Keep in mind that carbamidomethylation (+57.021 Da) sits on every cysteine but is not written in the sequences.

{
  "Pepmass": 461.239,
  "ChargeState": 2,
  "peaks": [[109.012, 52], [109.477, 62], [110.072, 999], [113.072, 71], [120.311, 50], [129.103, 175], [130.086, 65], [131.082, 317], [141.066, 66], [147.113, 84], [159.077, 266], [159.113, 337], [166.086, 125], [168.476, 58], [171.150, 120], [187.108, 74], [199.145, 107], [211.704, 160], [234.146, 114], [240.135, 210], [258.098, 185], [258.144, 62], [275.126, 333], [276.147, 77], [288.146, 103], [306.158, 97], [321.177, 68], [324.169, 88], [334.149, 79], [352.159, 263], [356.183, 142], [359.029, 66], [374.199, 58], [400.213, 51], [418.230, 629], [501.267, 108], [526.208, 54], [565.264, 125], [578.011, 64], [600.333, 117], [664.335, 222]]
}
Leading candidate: ASVVM(ox)PSSK (0.99)
Formula: C38H68N10O14S | Calculated mass: 920.4637 Da | Observed mass: 920.463 Da | Order not shown by the fragments: A1-S2
Fragment matches: 147.113 y1, 234.146 y2, 321.177 y3, 418.230 y4, 565.264 y5, 664.335 y6, 159.077 b2, 258.144 b3, 129.103 y1-H2O, 130.086 y1-NH3, 501.267 y5-CH4SO, 600.333 y6-CH4SO, 141.066 b2-H2O, 240.135 b3-H2O, 131.082 a2

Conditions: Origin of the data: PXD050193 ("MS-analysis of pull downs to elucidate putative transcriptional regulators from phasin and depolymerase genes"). In terms of species, the sample is from Cupriavidus necator H16. The sample: strain: Re2058/pCB113 (derived from H16); material: promoter pull-down eluate from crude protein extract; medium: mineral salts medium with canola oil and urea; treatment: promoter DNA pull-down. Proteolysis was carried out with trypsin. Spectrometer: Q Exactive HF. Note that fragments of known charge are reported as if singly charged.